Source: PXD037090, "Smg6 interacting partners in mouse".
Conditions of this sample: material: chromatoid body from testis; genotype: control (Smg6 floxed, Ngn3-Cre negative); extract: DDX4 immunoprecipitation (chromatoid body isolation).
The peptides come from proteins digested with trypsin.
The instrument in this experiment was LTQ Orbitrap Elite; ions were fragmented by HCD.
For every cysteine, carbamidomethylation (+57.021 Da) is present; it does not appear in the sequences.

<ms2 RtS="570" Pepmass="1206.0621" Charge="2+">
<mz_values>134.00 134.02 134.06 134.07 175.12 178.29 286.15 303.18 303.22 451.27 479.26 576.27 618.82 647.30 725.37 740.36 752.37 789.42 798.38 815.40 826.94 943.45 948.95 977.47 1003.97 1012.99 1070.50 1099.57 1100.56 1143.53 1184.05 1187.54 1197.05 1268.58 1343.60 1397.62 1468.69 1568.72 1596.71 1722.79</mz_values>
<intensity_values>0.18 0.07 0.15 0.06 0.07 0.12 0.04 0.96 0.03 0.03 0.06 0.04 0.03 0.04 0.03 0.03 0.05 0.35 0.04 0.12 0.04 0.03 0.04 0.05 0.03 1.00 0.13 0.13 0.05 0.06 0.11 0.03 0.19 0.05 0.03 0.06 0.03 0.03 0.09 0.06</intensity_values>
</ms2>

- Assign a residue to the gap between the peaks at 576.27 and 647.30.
  A gap of 71.03 fits alanine (A), residue mass 71.04.

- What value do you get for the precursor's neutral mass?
  Evaluating 2 × (m/z − 1.00728) gives 2410.110 Da.

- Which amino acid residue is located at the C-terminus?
  R, arginine.

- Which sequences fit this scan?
  AAEDAGPAQTRAEEAQPAAGTDQR (very high, 99%)

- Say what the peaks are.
  1012.99 (y20++), 303.18 (y2+), 1197.05 (precursor-H2O++), 1070.50 (y21++), 815.40 (y8+), 1596.71 (b16+), 175.12 (y1+), 1397.62 (b14+), 1143.53 (y11+), 1268.58 (b13+), 977.47 (y19++), 576.27 (y5+), 286.15 (y2-NH3+), 798.38 (y8-NH3+), 948.95 (y18++), 647.30 (y6+), 1343.60 (y13+), 943.45 (y9+), 1468.69 (b15+), 1568.72 (a16+), 1003.97 (y20-H2O++)

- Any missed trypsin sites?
  1; cleavage was missed after R11.

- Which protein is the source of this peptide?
  RRM domain-containing protein (Hnrnpll, Q3UXJ3), residues 55 to 78.

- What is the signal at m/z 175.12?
  m/z 175.12: y1+, the last residue (R), charge 1+.